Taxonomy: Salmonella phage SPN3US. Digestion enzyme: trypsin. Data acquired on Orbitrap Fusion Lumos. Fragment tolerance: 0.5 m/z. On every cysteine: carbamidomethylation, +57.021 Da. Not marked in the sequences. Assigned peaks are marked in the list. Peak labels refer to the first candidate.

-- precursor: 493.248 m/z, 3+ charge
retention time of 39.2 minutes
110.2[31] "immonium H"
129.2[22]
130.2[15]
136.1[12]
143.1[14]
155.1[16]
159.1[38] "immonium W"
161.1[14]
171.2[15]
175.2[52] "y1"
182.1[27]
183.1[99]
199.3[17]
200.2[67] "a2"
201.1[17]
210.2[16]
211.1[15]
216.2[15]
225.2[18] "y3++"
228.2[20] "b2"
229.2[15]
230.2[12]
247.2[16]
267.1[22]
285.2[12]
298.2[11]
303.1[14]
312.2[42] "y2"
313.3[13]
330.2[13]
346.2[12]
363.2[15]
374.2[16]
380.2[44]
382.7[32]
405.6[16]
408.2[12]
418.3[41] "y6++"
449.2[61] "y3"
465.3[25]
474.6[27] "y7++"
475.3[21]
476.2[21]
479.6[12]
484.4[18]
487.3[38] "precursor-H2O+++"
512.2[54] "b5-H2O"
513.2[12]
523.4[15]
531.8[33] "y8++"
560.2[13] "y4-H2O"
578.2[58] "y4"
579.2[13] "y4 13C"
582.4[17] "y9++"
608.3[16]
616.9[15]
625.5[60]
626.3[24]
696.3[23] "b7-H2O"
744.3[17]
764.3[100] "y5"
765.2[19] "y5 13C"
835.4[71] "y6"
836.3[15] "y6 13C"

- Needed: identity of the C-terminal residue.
  Arginine [R].

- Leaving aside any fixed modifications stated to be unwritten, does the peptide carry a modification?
  Nope.

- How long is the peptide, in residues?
  It has 12 residues.

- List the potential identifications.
  QVSTNLAWEHHR
Estimated confidence: secure
Competing matches: none found

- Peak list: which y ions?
  y1, y2, y3, y4, y5, y6, y7, y8 and y9.

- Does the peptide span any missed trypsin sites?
  The peptide contains none.